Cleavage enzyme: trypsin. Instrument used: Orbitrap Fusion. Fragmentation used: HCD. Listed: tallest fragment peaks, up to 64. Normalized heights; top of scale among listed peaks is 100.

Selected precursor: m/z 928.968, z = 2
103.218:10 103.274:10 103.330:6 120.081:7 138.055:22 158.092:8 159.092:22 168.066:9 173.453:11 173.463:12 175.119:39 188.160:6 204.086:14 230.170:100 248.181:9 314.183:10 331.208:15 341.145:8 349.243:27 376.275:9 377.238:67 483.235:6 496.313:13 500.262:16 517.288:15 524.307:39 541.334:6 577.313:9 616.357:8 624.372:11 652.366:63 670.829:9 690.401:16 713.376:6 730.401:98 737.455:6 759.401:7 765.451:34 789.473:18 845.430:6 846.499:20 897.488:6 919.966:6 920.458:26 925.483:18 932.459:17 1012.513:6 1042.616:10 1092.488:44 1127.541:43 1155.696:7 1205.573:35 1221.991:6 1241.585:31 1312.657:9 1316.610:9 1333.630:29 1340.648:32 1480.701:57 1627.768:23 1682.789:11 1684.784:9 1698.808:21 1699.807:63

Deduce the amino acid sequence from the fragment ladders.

Charge 2+ and m/z 928.968 put the neutral mass of the precursor at 1855.921 Da.

The y ions, taken from the C-terminus, build up from water plus a proton (19.018):
y1 175.119: +156.101 = R
y? 331.208: +156.089 = a gap that could be R, or G + V
y? 517.288: +186.080 = W
y? 616.357: +99.069 = V
y? 730.401: +114.044 = N
y? 845.430: +115.029 = D
y? 932.459: +87.029 = S
y? 1092.488: +160.029 = C(+57.02)
y? 1205.573: +113.085 = L/I
y? 1333.630: +128.057 = Q
y? 1480.701: +147.071 = F
From the final y ion to the full peptide (MH+): 376.23 = F with the terminal +229.16

Series: b; read from: N-terminus; start: a proton (1.007):
b1 377.238: +376.231 = F with the terminal +229.16
b2 524.307: +147.069 = F
b3 652.366: +128.059 = Q
b4 765.451: +113.085 = L/I
b5 925.483: +160.032 = C(+57.02)
b6 1012.513: +87.030 = S
b7 1127.541: +115.028 = D
b8 1241.585: +114.044 = N
b9 1340.648: +99.063 = V

Sequence with mass gaps: [+229.1629]-FFQLC[+57.0215]SDNVW{156.089}R. Each L may be isoleucine.

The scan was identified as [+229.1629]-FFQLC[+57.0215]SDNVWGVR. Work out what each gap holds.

156.089: GV, 156.090 by calculation
Whole peptide: calculated 1855.924 Da, measured 1855.921.

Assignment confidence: 99%
Fragment annotation:
* 120.081 = F immonium
* 158.092 = y1-NH3
* 159.092 = W immonium
* 175.119 = y1
* 230.170 = whole tag
* 314.183 = y3-NH3
* 331.208 = y3
* 349.243 = a1
* 377.238 = b1
* 496.313 = a2
* 500.262 = y4-NH3
* 517.288 = y4
* 524.307 = b2
* 616.357 = y5
* 624.372 = a3
* 652.366 = b3
* 713.376 = y6-NH3
* 730.401 = y6
* 737.455 = a4
* 765.451 = b4
* 845.430 = y7
* 897.488 = a5
* 919.966 = precursor-H2O++
* 920.458 = precursor-NH3++
* 925.483 = b5
* 932.459 = y8
* 1012.513 = b6
* 1092.488 = y9
* 1127.541 = b7
* 1205.573 = y10
* 1241.585 = b8
* 1312.657 = a9
* 1316.610 = y11-NH3
* 1333.630 = y11
* 1340.648 = b9
* 1480.701 = y12